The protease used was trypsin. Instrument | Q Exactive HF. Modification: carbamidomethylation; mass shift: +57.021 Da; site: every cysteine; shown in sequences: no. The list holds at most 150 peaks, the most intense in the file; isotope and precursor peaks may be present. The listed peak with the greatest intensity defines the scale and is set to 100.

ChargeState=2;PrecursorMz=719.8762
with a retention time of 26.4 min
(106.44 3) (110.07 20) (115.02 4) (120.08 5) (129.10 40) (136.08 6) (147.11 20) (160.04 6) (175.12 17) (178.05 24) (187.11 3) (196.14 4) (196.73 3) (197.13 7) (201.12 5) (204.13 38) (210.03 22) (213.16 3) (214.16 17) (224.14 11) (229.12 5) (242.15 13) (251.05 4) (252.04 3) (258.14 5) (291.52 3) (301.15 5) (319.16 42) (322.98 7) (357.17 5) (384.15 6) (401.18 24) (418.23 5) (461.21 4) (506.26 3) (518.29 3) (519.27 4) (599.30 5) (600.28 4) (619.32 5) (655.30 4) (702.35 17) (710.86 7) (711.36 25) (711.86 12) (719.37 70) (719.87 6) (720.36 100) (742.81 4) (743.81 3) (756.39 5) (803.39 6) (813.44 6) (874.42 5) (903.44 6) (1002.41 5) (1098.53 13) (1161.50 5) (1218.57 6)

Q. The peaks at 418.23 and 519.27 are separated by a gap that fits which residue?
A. That is a gap of 101.04, so it matches threonine (T) (residue mass 101.05).

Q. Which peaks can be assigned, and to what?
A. 147.11 = y1 +K; 204.13 = y2 +G; 319.16 = y3 +N[Deamidated]; 418.23 = y4 +V; 519.27 = y5 +T; 803.39 = y7 +HF; 506.26 = y9^2 +HA; 1098.53 = y10 +S; 599.30 = y11^2 +V; 242.15 = b2 +QL; 129.10 = y1-18; 187.11 = y2-17; 301.15 = y3-18; 224.14 = b2-18; 619.32 = b6-17; 903.44 = b8-17; 1218.57 = b11-17; 214.16 = a2; 710.86 = p-18^2; 711.36 = p-17^2; 201.12 = internal TV; 213.16 = internal LV; 110.07 = Imm-H; 120.08 = Imm-F; 711.86 = p-17^2+i

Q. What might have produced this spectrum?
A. QLVSHAHFTVN[Deamidated]GK
P(correct): 0.99